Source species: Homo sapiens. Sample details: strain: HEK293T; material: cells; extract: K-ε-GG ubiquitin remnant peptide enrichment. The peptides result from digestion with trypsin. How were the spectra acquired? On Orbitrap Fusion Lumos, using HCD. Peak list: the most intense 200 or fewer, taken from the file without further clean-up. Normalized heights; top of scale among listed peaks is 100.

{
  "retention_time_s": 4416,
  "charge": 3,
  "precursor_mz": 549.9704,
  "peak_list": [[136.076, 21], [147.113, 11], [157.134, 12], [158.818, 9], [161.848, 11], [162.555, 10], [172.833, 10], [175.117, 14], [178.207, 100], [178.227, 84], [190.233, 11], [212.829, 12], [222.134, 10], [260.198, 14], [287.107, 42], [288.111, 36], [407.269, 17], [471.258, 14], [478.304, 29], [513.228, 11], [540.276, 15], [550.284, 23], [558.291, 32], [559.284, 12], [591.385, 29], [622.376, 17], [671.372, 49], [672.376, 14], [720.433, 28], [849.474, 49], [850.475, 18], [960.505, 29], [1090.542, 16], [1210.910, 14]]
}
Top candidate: K[GG]VESLQEEIAFLK
Conf.: secure, 99%
Molecular formula: C74H122N18O24
Mass error: +0.9 ppm
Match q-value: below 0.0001
Measured neutral mass: 1646.889 Da
Stretches of unproven order: K1-E3
Ion assignments:
- 147.11: y1
- 260.20: y2
- 407.27: y3
- 471.26: b3
- 478.30: y4
- 540.28: b4-H2O
- 558.29: b4
- 591.39: y5
- 671.37: b5
- 672.38: b5 iso1
- 720.43: y6
- 849.47: y7
- 850.48: y7 iso1
- 960.51: y8-NH3